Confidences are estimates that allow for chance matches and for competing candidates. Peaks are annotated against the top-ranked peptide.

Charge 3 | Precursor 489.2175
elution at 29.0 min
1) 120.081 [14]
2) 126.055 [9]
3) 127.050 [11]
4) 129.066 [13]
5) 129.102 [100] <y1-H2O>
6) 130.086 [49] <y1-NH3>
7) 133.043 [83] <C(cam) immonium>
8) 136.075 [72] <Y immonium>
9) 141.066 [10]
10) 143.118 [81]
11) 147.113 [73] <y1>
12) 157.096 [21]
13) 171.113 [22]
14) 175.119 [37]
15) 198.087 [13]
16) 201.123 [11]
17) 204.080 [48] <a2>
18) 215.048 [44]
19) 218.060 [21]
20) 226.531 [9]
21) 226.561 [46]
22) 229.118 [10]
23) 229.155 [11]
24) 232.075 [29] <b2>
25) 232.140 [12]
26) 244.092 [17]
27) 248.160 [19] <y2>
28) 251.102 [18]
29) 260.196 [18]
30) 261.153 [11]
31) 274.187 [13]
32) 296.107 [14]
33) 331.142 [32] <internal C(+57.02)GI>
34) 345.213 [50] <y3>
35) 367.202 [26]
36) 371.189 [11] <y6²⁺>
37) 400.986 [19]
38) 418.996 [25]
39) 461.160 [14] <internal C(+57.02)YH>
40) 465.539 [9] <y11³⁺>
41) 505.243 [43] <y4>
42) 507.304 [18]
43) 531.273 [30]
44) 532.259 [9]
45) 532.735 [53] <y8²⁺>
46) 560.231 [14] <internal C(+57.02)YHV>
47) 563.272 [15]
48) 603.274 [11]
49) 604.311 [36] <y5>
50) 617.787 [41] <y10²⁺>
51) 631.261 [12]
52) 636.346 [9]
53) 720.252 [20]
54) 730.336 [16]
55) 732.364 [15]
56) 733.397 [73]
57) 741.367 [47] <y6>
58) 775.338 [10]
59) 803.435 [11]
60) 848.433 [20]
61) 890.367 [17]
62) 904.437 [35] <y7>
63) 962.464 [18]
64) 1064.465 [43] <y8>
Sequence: AC(+57.02)GIC(+57.02)YHVC(+57.02)PTK
Certainty: 99%
Elemental formula: C61H96N18O18S3
Calculated monoisotopic mass: 1464.6312 Da
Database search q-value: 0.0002
Protein: 4Fe-4S dicluster domain-containing protein (CBS1_05670, A0AAE5XBQ8)
Species: Fervidobacterium changbaicum
Observed mass: 1464.631 Da
Order not shown by the fragments: G3-I4
Looks chimeric with: VGADYNDPEFKGR/3 at m/z 489.90, with b2 157.096, y1 175.119, y2 232.140, y4 507.304, y5 636.346, y6 733.397, y8 962.464

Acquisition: organism=Fervidobacterium changbaicum. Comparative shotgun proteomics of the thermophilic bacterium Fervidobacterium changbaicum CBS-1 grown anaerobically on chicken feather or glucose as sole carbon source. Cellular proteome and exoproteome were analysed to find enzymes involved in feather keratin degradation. Bead-beating protein extraction, short SDS-PAGE migration, single band excision, cysteine alkylation, trypsin digestion; Exploris 480 data-dependent acquisition, label-free spectral counting. Recorded for this sample: strain: CBS-1; genome: CP026721. Protease for the digest: trypsin. Mass spectrometer: Orbitrap Exploris 480.